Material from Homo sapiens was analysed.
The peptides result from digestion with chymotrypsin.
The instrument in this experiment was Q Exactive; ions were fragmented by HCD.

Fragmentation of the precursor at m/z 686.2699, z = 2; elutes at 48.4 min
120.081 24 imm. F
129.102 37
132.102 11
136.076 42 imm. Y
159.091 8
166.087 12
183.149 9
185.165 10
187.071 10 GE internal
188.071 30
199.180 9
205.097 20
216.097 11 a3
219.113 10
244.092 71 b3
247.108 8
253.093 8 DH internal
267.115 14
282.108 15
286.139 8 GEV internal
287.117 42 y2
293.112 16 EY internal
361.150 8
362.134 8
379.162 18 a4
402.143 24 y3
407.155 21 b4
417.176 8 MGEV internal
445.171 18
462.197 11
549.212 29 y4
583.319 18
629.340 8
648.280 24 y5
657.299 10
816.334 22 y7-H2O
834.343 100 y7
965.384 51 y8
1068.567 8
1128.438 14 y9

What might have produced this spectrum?
* GGEYMGEVFDHM [99%]

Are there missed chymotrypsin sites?
Uncut after Y4 and F9; total 2.